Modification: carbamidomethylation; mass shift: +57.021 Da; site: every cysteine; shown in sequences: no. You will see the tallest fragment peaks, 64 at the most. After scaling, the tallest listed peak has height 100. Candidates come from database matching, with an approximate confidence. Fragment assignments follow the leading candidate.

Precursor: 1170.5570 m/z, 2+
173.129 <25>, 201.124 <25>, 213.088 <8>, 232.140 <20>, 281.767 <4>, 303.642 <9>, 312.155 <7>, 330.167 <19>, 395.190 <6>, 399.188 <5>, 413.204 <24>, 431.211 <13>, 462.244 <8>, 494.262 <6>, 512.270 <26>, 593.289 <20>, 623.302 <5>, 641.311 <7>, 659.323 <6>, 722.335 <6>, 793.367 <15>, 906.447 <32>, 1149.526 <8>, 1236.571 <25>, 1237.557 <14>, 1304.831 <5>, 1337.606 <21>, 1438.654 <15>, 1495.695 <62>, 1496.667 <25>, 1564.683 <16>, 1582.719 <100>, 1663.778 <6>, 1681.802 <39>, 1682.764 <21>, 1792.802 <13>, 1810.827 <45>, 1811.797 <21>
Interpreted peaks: 1582.719 y15; 1495.695 y14; 1810.827 y17; 1681.802 y16; 906.447 y8; 512.270 b5-H2O; 173.129 a2; 201.124 b2; 1236.571 y11; 413.204 b4-H2O; 1337.606 y12; 593.289 y5; 232.140 y2; 330.167 b3; 1564.683 y15-H2O; 1438.654 y13; 793.367 y7; 431.211 b4; 1792.802 y17-H2O; 1149.526 y10; 462.244 y4; 641.311 b6-H2O; 312.155 b3-H2O; 659.323 b6; 722.335 y6; 1663.778 y16-H2O
Best hit: SIETVEVSGTTSQDLAEMMVGR - 99%
Modified residues: none | Chemical formula: C95H162N26O38S2 | Calculated monoisotopic mass: 2339.0985 Da | Mass error: +0.4 ppm | Bond coverage: 17 of 21 | Source protein: ABC transporter ATP-binding protein (IGS65_002670, A0AAX1K4I4) | Organism: Streptococcus mutans | Observed mass: 2339.099 Da

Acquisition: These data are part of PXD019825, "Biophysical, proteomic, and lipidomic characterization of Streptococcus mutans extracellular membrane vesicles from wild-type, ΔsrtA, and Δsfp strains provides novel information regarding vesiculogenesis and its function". The sample was obtained from Streptococcus mutans serotype C. Experimental condition: material: cytoplasmic membrane; medium: Terleckyj defined medium; genotype: srtA deletion. The protein sample was treated with trypsin for digestion. Data acquired on Q Exactive HF.